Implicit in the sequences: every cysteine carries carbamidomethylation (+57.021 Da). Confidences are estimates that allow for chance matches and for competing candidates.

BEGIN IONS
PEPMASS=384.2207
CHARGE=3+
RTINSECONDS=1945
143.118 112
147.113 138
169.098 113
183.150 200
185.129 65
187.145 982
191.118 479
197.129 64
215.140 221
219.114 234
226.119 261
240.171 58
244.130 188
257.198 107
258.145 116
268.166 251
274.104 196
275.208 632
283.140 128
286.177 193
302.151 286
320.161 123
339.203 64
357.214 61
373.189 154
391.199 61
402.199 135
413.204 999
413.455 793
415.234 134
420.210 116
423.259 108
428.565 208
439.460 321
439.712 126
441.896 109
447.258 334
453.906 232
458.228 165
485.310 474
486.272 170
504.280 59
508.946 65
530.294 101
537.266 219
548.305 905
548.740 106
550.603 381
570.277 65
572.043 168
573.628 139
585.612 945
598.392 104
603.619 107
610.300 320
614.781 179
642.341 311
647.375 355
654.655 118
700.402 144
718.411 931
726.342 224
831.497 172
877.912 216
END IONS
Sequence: FATIAVTGDKK
Estimated probability: 99%
Chemical formula: C52H87N13O16
Precursor mass error: +0.8 ppm
Explained intensity: 39%
Bonds covered: 8 of 10
Termini: one end was not made by the enzyme
Residues the ladder does not order: F1-A2, G8-D9
Assigned peaks: 147.113 -> y1, 275.208 -> y2, 447.258 -> y4, 548.305 -> y5, 647.375 -> y6, 718.411 -> y7, 831.497 -> y8, 219.114 -> b2, 320.161 -> b3, 504.280 -> b5, 257.198 -> y2-H2O, 530.294 -> y5-H2O, 700.402 -> y7-H2O, 302.151 -> b3-H2O, 415.234 -> b4-H2O, 486.272 -> b5-H2O, 191.118 -> a2, 258.145 -> int. VTG, 268.166 -> int. ATI-H2O, 274.104 -> int. TGD, 286.177 -> int. ATI, 357.214 -> int. ATIA, 402.199 -> int. TGDK

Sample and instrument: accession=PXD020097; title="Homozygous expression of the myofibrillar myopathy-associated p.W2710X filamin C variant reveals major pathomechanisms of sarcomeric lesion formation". Origin (species): Mus musculus. Conditions of this sample: material: soleus muscle fiber sarcoplasm, laser-microdissected; extract: tryptic digest. Cleaved with trypsin. The instrument was Q Exactive.